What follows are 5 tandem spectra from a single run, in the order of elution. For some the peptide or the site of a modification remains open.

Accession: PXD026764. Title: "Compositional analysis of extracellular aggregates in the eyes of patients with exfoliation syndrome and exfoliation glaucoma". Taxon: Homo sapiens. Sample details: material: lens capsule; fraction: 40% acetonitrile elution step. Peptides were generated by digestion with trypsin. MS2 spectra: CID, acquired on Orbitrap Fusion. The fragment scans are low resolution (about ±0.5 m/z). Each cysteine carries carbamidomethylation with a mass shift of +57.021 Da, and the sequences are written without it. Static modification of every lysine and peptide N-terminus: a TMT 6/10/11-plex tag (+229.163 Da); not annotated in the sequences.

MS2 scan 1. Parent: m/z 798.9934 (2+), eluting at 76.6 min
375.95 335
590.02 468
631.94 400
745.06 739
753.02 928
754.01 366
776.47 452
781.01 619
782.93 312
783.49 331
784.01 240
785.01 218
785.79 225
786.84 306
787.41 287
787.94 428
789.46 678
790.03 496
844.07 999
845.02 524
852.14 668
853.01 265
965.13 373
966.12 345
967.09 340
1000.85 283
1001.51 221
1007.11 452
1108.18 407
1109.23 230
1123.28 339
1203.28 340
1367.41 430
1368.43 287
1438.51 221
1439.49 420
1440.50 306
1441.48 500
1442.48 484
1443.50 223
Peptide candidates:
- PFGTLVYTIK (confidence 99%)
Intensity explained: 51%
Species: Homo sapiens
Fragment ions:
* 844.07 = b6
* 753.02 = y4
* 745.06 = b5
* 852.14 = y5
* 845.02 = b6+i
* 790.03 = precursor-18(2+)
* 590.02 = y3
* 1007.11 = b7
* 1108.18 = b8
* 631.94 = b4
* 965.13 = y6
* 754.01 = y4+i
* 1203.28 = b9-18
* 1123.28 = y8
* 375.95 = y1
* 853.01 = y5+i
* 1109.23 = b8+i

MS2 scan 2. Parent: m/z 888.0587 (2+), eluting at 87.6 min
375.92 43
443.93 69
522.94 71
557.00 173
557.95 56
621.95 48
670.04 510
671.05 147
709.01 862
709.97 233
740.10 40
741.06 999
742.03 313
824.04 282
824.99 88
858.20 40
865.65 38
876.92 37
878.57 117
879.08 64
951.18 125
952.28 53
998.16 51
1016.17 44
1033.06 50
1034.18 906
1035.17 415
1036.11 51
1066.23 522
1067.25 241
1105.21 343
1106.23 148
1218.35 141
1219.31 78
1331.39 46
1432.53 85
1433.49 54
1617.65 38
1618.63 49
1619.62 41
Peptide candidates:
- LTLLAPLN[+0.9840]SVFK (confidence 99%)
Intensity explained: 94%
Species: Homo sapiens
Fragment ions:
* 741.06 = b5
* 1034.18 = y7
* 709.01 = y4
* 1066.23 = b8
* 670.04 = b4
* 1035.17 = y7+i
* 1105.21 = y8
* 742.03 = b5+i
* 824.04 = y5
* 1067.25 = b8+i
* 709.97 = y4+i
* 557.00 = b3
* 1106.23 = y8+i
* 671.05 = b4+i
* 1218.35 = y9
* 951.18 = b7
* 878.57 = precursor-18(2+)
* 824.99 = y5+i
* 1432.53 = y11
* 1219.31 = y9+i
* 522.94 = y2
* 443.93 = b2
* 557.95 = b3+i
* 1433.49 = y11+i
* 952.28 = b7+i
* 621.95 = y3
* 1331.39 = y10
* 1016.17 = y7-18
* 375.92 = y1

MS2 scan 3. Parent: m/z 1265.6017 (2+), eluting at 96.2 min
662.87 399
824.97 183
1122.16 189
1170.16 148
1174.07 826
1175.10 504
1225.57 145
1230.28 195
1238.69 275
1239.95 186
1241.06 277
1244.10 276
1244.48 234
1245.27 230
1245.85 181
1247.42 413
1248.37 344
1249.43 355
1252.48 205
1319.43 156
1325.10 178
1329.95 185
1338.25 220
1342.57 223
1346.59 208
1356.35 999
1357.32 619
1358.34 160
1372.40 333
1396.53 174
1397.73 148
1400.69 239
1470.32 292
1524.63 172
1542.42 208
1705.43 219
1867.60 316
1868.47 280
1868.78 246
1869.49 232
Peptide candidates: unknown

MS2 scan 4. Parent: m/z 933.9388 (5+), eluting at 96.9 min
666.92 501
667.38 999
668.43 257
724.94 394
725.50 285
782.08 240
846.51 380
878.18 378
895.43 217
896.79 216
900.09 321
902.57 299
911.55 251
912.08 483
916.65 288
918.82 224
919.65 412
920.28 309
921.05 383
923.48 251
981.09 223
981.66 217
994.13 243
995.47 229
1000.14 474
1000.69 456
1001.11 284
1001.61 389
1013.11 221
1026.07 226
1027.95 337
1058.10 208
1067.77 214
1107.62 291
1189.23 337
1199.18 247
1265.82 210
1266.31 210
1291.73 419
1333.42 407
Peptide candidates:
- IGLVRPGTALELLEAQAATGFIVDPVSNLRLPVEEAYKR at M+1 (confidence 90%)
Intensity explained: 37%
Species: Homo sapiens
Fragment ions:
* 667.38 = y9(2+)
* 1000.69 = y15(2+)
* 1333.42 = b24(2+)
* 846.51 = b14(2+)
* 878.18 = y21(3+)
* 902.57 = y13(2+)
* 1107.62 = y17(2+)
* 725.50 = b12(2+)
* 782.08 = b13(2+)
* 981.66 = b17(2+)
* 895.43 = y5
* 1067.77 = b19(2+)
* 1266.31 = y20(2+)
* 1058.10 = y16(2+)

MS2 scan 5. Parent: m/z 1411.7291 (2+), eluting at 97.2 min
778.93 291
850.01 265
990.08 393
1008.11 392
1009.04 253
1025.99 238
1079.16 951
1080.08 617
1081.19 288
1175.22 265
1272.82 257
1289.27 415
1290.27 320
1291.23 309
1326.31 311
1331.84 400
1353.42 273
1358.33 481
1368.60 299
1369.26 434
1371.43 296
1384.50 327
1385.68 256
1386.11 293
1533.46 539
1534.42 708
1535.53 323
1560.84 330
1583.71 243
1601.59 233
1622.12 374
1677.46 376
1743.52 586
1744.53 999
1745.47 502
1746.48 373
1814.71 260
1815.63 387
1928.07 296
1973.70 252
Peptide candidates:
- SYWLASAAPLPMMPLSEEAIRPY (confidence 70%)
Fragment ions:
* 1079.16 = b8
* 1080.08 = b8+i
* 1743.52 = y15
* 1533.46 = y13
* 1289.27 = b10
* 990.08 = b7-18
* 1008.11 = b7
* 1290.27 = b10+i
* 778.93 = b4
* 850.01 = b5
* 1814.71 = y16
* 1009.04 = b7+i